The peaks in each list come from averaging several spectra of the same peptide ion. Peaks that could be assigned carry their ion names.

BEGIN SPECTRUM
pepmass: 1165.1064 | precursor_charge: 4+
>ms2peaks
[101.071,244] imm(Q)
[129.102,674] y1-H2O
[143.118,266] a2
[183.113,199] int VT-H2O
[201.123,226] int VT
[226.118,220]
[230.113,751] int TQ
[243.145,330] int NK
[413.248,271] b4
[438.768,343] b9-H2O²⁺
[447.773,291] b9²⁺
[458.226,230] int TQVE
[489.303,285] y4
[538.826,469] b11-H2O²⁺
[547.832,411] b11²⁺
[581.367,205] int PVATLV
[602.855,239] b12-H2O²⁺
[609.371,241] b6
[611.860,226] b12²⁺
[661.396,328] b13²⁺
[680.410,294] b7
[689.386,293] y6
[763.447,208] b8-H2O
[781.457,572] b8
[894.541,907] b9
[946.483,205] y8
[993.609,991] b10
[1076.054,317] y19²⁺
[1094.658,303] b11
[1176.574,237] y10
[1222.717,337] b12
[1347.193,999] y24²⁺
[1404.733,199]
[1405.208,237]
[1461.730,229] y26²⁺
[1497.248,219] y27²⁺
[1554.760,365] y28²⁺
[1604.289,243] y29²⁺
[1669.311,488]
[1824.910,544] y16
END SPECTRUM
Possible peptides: {"GINKPVATLVTQVEVDANDPAFLNPTKPIGSFFTEQEAEQLTK": "almost certain"}
Mods: none; Calculated mass: 4656.3963 Da; Cleavages seen: 20 of 42; Source protein: Carbamate kinase-like protein YqeA (yqeA, Q46807); Species: Escherichia coli; Order not fixed by the main ion series: G1-K4, P5-V6, N18-D19, P20-N24, P25-K27, P28-F33, T34-E35, Q36-E37, A38-E39, Q40-K43

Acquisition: Species of origin: Escherichia coli. Ions fragmented via HCD.